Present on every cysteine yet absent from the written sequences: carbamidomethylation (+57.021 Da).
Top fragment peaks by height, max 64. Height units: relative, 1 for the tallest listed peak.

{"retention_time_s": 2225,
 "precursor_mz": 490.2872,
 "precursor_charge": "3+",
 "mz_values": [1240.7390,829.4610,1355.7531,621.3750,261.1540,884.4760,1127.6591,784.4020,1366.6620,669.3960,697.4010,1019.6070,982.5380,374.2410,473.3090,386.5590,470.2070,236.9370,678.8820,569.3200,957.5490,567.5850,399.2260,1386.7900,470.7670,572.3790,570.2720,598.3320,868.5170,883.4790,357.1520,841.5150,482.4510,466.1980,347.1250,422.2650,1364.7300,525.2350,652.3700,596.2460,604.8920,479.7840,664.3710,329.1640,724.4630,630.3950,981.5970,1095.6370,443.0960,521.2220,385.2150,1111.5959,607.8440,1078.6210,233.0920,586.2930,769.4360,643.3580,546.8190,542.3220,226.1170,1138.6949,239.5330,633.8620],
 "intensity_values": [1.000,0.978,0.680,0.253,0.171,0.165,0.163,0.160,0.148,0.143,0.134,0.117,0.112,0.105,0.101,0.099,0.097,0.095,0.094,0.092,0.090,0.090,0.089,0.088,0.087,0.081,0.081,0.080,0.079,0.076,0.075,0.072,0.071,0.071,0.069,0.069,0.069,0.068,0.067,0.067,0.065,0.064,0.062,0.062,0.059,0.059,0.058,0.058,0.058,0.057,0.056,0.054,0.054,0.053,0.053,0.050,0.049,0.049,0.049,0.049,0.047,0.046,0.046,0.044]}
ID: IDLGLKPCVVINK
Estimated probability: 0.99
Alternatives: none close
Modifications: only the fixed ones; Precursor error: -5.8 ppm; Intensity explained: 48%; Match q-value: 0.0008; Species: Flavobacterium johnsoniae; Termini: one end was not made by the enzyme
Marked peaks: 261.1540 y2 | 374.2410 y3 | 473.3090 y4 | 572.3790 y5 | 829.4610 y7 | 957.5490 y8 | 1127.6591 y10 | 1240.7390 y11 | 1355.7531 y12 | 399.2260 b4 | 1095.6370 b10 | 470.7670 y8-NH3 2+ | 669.3960 y12-H2O 2+

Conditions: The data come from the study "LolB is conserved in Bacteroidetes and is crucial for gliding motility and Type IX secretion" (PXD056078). Sampled organism(s): Flavobacterium johnsoniae. The peptides result from digestion with trypsin. Instrument = timsTOF Pro.